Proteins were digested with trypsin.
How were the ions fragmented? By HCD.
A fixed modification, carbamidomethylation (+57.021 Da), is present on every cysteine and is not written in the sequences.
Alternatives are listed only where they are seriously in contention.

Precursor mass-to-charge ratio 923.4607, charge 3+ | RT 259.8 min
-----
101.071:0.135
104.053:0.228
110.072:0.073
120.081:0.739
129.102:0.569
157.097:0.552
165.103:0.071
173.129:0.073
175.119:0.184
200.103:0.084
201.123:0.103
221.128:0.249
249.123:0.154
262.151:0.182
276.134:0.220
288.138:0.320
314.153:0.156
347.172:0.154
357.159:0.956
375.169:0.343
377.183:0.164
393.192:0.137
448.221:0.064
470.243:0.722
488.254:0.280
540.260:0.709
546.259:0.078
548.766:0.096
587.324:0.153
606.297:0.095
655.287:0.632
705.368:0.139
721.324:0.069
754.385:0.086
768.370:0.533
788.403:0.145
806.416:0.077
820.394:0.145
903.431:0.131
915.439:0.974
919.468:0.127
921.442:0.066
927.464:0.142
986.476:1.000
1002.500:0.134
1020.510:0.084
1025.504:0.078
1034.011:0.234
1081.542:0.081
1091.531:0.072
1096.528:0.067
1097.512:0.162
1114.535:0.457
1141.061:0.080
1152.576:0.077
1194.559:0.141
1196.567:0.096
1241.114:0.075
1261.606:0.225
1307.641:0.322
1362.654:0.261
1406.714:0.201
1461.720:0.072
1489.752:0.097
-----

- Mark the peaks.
  immonium Q 101.07
immonium M 104.05
immonium H 110.07
immonium F 120.08
a1 129.10
b1 157.10
int SL-CO 173.13
y1 175.12
int QA 200.10
int SL 201.12
int TF-CO 221.13
int TF 249.12
y2 262.15
int FQ 276.13
b2 288.14
a3 347.17
b3-H2O 357.16
b3 375.17
int TFQ 377.18
y3 393.19
int TFQA 448.22
b4-H2O 470.24
b4 488.25
y4 540.26
y9-H2O 2+ 548.77
b5 587.32
int PNHSGL 606.30
y5 655.29
b14 2+ 754.39
y6 768.37
y7 915.44
b17 2+ 927.46
y8 986.48
y18-NH3 2+ 1025.50
y18 2+ 1034.01
y19 2+ 1091.53
y9-H2O 1096.53
y9-NH3 1097.51
y9 1114.54
y20 2+ 1141.06
b11 1194.56
y22 2+ 1241.11
y10 1261.61
b12 1307.64
y11 1362.65
b13 1406.71
y12 1461.72
b14-H2O 1489.75

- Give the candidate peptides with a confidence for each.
    (+43.01)-IMSLVDPNHSGLVTFQAFIDFMSR [near certain]

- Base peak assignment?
  The ion at m/z 986.476 is y8, corresponding to the last 8 residues (AFIDFMSR), charge 1+.

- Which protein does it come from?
  Alpha-actinin-4 (ACTN4, O43707), residues 814 to 837.

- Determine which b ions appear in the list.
  b1, b2, b3, b4, b5, b11, b12, b13, b14 and b17.

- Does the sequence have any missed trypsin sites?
  None were missed.